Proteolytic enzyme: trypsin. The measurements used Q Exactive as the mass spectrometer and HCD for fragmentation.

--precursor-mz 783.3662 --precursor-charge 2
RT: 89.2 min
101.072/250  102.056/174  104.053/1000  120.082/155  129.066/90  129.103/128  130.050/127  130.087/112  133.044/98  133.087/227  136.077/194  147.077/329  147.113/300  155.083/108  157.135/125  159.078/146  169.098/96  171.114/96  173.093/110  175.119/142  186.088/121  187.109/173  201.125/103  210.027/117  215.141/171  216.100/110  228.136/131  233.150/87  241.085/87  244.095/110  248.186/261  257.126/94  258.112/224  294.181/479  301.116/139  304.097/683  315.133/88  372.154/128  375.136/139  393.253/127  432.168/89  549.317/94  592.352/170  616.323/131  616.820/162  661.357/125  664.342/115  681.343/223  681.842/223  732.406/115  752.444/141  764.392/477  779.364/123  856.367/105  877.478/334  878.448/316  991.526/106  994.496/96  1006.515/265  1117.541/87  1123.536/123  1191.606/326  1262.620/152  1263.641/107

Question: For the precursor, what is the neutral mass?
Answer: M = (m/z − 1.00728) × 2 = 1564.718 Da.

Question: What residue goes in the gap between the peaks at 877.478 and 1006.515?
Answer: Measured gap 129.037 versus residue mass 129.043: a match to glutamate (E).

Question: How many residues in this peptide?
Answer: Peptide length = 15 residues.

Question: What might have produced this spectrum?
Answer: DGMAGQELGDQAVFK 0.99

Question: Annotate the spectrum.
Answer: imm. Q at 101.072, imm. E at 102.056, imm. M at 104.053, imm. F at 120.082, int AG at 129.066, y1-18 at 129.103, y1-17 at 130.087, y1 at 147.113, int LG at 171.114, int GQ at 186.088, int DQ-28 at 216.100, int DQ at 244.095, int AGQ at 257.126, y2 at 294.181, int GDQ at 301.116, b3 at 304.097, int GQE at 315.133, int GDQA at 372.154, b4 at 375.136, y3 at 393.253, y5 at 592.352, y7 at 764.392, y8 at 877.478, y9 at 1006.515, y10-17 at 1117.541, y11 at 1191.606, y12 at 1262.620

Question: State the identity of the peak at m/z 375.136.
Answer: It is b4 at m/z 375.136: the first 4 residues (DGMA), charge 1+.

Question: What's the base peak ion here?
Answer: The peak at m/z 104.053 comes from imm. M, that is, the immonium ion of methionine.

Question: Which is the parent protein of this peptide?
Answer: Divinyl chlorophyllide a 8-vinyl-reductase, chloroplastic (Mp_5g20690, A0AAF6BKH3), residues 415 to 429; number of other genes with the same peptide: 1.